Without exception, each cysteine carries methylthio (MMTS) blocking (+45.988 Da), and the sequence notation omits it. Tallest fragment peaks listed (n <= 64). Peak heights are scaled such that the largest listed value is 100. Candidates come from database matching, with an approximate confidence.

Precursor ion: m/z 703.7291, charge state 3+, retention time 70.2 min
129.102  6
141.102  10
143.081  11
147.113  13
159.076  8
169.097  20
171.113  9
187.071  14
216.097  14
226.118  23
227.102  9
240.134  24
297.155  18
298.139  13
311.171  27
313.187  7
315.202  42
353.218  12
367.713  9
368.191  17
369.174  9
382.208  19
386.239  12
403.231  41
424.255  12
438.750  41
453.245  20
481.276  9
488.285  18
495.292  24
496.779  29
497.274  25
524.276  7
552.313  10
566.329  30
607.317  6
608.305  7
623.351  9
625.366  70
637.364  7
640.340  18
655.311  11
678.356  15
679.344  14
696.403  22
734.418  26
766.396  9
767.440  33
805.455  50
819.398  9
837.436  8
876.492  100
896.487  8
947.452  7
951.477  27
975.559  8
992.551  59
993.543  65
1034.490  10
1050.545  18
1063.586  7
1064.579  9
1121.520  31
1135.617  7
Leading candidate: APAIAAAPAAAVAAPQAAPAAAPAK, confident
Cleavages seen: 18 of 24
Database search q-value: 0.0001
Neutral mass: 2108.165 Da
Residues whose order the peaks leave open: A1-P2, P8-A9, P15-Q16, P19-A21, P23-A24
What each peak is: b11 at 876.492, y7 at 625.366, y11 at 992.551, b10 at 805.455, y3 at 315.202, y9 at 767.440, b7 at 566.329, y11^2 at 496.779, AAAP internal at 311.171, b9 at 734.418, b3 at 240.134, b6 at 495.292, PQ internal at 226.118, y8 at 696.403, b2 at 169.097, APQ internal at 297.155, AAPQ internal at 368.191, y1 at 147.113, y4 at 386.239, b5 at 424.255, b4 at 353.218, a2 at 141.102, PAAAVA internal at 481.276, AV internal at 171.113, b12 at 975.559, y12 at 1063.586, y7^2 at 313.187, y1-18 at 129.102
Likely interfering peptide: AASQVNAYEDLVK, charge 2, m/z 704.36; its peaks: b2 at 143.081, y6 at 766.396, y7 at 837.436, y8 at 951.477, y9 at 1050.545

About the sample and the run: The specimen is from Marchantia polymorpha. Cleavage enzyme: trypsin. Instrument = Orbitrap Exploris 480; fragmentation = HCD.